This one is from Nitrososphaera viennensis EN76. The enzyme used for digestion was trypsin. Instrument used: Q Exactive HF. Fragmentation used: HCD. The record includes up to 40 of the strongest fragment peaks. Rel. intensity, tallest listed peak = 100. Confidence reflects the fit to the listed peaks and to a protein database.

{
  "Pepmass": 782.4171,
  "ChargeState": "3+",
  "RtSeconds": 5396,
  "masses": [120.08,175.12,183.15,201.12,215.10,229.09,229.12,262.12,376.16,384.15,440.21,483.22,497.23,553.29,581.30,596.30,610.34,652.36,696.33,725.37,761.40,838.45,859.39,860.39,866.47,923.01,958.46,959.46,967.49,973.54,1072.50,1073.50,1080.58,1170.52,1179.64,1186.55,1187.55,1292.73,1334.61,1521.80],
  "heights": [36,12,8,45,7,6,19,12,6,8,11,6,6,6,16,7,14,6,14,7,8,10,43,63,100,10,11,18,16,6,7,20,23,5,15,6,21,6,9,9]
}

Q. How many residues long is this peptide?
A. It has 22 residues.

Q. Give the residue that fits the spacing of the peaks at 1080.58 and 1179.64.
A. A difference of 99.06 is observed; it matches valine (V), residue mass 99.07.

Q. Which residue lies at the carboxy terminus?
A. Arginine, written R.

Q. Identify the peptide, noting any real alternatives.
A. VDGQTIPLGGDIVLELDGHQIR
Assignment confidence: confident, 99%

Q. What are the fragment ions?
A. 175.12 = y1+, 215.10 = b2+, 440.21 = int(PLGGD), 483.22 = b5-H2O+, 553.29 = int(PLGGDI), 596.30 = b6-H2O+, 610.34 = y5+, 725.37 = y6+, 761.40 = y14++, 838.45 = y7+, 866.47 = y16++, 923.01 = y17++, 967.49 = y8+, 973.54 = y18++, 1080.58 = y9+, 1179.64 = y10+, 1292.73 = y11+, 1521.80 = y14+

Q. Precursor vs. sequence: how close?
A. Calculated m/z: 782.4202; error: -3.9 ppm.